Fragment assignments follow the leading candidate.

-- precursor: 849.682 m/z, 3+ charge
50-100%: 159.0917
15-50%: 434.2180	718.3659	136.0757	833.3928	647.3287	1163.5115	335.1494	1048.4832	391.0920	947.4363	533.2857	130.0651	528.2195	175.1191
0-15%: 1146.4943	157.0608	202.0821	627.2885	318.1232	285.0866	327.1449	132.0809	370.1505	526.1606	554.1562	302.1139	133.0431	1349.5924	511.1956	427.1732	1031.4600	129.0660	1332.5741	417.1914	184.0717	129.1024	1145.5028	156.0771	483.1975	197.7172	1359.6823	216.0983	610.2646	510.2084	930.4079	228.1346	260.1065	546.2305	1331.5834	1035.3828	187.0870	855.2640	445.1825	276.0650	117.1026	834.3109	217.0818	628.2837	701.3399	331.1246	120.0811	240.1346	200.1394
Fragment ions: y1 at 175.1191; y2 at 335.1494; y3 at 434.2180; y4 at 533.2857; y5 at 647.3287; y6 at 718.3659; y7 at 833.3928; y8 at 947.4363; y9 at 1048.4832; y10 at 1163.5115; y11 at 1349.5924; b2 at 202.0821; b4 at 445.1825; b5 at 546.2305; b9 at 1035.3828; y2-NH3 at 318.1232; y3-NH3 at 417.1914; y6-NH3 at 701.3399; y8-NH3 at 930.4079; y9-NH3 at 1031.4600; y10-H2O at 1145.5028; y11-H2O at 1331.5834; y11-NH3 at 1332.5741; b2-H2O at 184.0717; b3-H2O at 370.1505; b4-H2O at 427.1732; b5-H2O at 528.2195; b6-H2O at 627.2885; internal TN at 216.0983; internal DT at 217.0818; internal VC[Carbamidomethyl] at 260.1065; internal C[Carbamidomethyl]D at 276.0650; internal WD at 302.1139; internal DTN at 331.1246; internal C[Carbamidomethyl]DD at 391.0920; internal C[Carbamidomethyl]DDY at 554.1562; imm. C(cam) at 133.0431; imm. Y at 136.0757; imm. W at 159.0917
What it could be:
  [Carbamidomethyl]-GSWGTVC[Carbamidomethyl]DDYWDTNDANVVC[Carbamidomethyl]R [0.70]
  anything else [0.30]
Precursor neutral mass: 2546.024 Da

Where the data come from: Origin (species): Homo sapiens. Conditions of this sample: material: sputum. Enzymatic digestion was performed using trypsin. Source instrument: Q Exactive HF.